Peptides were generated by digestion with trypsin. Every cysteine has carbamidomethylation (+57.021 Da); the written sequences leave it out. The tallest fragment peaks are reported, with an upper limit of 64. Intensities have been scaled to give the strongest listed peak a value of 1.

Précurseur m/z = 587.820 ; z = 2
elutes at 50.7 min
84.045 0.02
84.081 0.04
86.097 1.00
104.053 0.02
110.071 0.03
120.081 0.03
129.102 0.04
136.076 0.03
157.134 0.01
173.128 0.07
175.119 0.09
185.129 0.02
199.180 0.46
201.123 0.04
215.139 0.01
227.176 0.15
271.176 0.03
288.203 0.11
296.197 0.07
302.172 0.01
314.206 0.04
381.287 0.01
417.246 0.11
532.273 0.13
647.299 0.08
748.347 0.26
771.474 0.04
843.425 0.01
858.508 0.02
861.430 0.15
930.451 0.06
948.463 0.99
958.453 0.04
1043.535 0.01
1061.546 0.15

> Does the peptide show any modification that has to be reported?
No reportable modification.

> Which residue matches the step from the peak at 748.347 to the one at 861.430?
The gap amounts to 113.083; the matching residue is leucine or isoleucine (L/I) at residue mass 113.084.

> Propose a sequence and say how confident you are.
ILSLTDDELR
ID confidence: confident, 99%

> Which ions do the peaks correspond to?
E-H2O immonium 84.045, L/I immonium 86.097, int. LS-CO 173.128, y1 175.119, a2 199.180, int. LS 201.123, int. LT 215.139, b2 227.176, y2-NH3 271.176, y2 288.203, b3-H2O 296.197, int. SLT 302.172, b3 314.206, y3 417.246, y4 532.273, y5 647.299, y6 748.347, y7-H2O 843.425, y7 861.430, y8-H2O 930.451, y8 948.463, y9-H2O 1043.535, y9 1061.546

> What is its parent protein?
LEM domain-containing protein (A0A5K4EZP8), residues 4 to 13.

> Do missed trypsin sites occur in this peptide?
No.